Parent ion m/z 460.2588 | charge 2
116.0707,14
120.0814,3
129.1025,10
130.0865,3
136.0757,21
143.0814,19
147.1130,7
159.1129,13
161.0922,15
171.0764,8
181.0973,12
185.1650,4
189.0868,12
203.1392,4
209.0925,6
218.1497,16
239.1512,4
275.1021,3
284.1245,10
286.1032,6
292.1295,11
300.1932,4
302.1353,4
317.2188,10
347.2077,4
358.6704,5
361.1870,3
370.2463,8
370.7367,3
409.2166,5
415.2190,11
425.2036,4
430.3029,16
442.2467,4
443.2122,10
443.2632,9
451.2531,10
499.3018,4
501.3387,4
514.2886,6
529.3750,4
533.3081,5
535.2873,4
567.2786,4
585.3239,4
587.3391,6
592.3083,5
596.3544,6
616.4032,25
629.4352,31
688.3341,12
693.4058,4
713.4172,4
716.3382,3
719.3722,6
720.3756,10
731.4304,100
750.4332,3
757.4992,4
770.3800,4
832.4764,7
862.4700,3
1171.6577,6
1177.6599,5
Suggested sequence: STDSVLVAK - almost certain
Chemical formula: C39H70N10O15; Calculated mass: 918.5022 Da; Precursor mass error: +0.9 ppm; Explained intensity: 48%; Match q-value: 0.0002; From protein: G-protein coupled receptor-associated sorting protein 1 (GPRASP1, Q5JY77); Residues: 123-131; Organism: Homo sapiens; Measured neutral mass: 918.503 Da; Order not fixed by the main ion series: none
Annotation:
129.1025,y1-18
130.0865,y1-17
147.1130,y1
161.0922,a2
171.0764,b2-18
189.0868,b2
218.1497,y2
284.1245,internal DSV-18
286.1032,b3-18
300.1932,y3-17
302.1353,internal DSV
317.2188,y3
415.2190,internal DSVL
430.3029,y4
451.2531,parent-18^2+
529.3750,y5
616.4032,y6
713.4172,y7-18
731.4304,y7
832.4764,y8

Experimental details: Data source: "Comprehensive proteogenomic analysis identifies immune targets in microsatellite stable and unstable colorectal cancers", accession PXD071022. Sample from Homo sapiens. The sample: material: primary tumor tissue (colon); clinical group: gastrointestinal stromal tumor; extract: HLA class I peptides (W6/32 immunoprecipitation). Data were acquired on peptides that had not been treated with a protease. Acquisition instrument: Orbitrap Ascend.